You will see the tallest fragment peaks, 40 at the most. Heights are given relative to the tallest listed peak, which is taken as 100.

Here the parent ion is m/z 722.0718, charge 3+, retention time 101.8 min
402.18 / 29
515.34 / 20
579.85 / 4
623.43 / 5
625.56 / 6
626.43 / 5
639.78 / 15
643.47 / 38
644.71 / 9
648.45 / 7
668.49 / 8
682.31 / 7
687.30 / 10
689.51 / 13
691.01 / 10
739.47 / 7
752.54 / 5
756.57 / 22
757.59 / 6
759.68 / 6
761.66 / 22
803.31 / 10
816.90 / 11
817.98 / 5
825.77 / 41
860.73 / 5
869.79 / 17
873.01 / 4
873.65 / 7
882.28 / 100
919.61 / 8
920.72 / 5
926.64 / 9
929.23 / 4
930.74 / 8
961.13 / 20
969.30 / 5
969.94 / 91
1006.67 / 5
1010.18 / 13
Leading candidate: LISINFVNKESYLQIPSAK [almost certain]
Molecular formula: C100H162N24O29; Calculated mass: 2163.1940 Da; Bond coverage: 10 of 18; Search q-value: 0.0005; Neutral mass: 2163.194 Da; Residues the ladder does not order: S3-I4, N5-V7, N8-E10, S17-K19
Assigned peaks: y4 = 402.18, y6 = 643.47, y7 = 756.57, y8 = 919.61, y9 = 1006.67, y12++ = 689.51, y15++ = 869.79, y17++ = 969.94, b10++ = 579.85, b13++ = 761.66, b14++ = 825.77, b15++ = 882.28, b16++ = 930.74, b13-H2O++ = 752.54, b15-H2O++ = 873.01, y5 or b9++ = 515.34, y7 iso1 = 757.59, y8 iso1 = 920.72

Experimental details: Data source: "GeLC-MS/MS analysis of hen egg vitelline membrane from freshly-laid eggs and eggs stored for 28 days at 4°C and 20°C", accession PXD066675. Species sampled: Gallus gallus. Conditions of this sample: strain: Lohmann Tradition laying hens; material: egg vitelline membrane; time: 0 days (freshly laid); treatment: none (freshly laid). Proteolysis: trypsin. Instrument used: LTQ Orbitrap Velos. Fragment masses are of low resolution, good to about 0.5 m/z.